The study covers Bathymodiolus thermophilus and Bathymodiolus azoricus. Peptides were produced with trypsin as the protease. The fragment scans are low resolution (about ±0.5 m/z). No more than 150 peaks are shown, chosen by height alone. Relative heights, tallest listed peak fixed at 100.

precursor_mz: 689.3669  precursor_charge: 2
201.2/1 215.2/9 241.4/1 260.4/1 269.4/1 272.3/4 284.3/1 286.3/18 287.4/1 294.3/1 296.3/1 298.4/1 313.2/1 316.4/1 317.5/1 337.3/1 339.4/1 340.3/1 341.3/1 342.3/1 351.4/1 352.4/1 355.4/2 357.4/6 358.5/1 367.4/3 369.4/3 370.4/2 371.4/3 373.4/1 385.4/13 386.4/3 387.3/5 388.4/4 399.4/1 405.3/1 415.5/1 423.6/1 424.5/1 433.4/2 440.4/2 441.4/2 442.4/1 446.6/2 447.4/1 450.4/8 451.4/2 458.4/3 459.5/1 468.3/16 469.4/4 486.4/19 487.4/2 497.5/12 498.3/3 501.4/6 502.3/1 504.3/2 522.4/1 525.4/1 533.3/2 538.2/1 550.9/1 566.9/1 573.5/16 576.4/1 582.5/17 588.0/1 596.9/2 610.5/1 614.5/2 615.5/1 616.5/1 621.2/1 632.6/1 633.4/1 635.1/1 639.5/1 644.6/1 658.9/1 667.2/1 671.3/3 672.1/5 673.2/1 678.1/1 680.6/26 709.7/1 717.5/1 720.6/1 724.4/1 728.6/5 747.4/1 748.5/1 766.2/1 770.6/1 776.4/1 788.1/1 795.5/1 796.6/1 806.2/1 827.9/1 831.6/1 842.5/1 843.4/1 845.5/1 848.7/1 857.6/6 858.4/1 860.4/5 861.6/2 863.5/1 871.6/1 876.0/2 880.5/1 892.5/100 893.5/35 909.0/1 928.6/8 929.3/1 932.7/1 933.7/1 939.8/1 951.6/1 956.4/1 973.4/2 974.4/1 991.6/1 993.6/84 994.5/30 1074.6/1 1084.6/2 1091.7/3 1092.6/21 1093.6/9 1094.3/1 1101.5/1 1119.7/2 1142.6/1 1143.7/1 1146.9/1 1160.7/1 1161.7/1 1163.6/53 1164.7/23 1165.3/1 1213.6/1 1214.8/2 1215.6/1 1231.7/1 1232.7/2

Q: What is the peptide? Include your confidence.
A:
  TIAVTPDFSEVAK - 0.99

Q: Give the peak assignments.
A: b(2)+ at 215.2; b(3)+ at 286.3; a(4)+ at 357.4; b(4)-H2O+ at 367.4; b(4)+ at 385.4; b(4)+ M+1 at 386.4; a(5)+ at 458.4; b(5)-H2O+ at 468.3; b(5)+ at 486.4; b(5)+ M+1 at 487.4; y(9)++ at 497.5; y(11)-H2O++ at 573.5; y(11)++ at 582.5; p-H2O++ at 680.6; y(8)+ at 892.5; y(8)+ M+1 at 893.5; y(9)+ at 993.6; y(9)+ M+1 at 994.5; y(10)+ at 1092.6; y(10)+ M+1 at 1093.6; y(11)+ at 1163.6; y(11)+ M+1 at 1164.7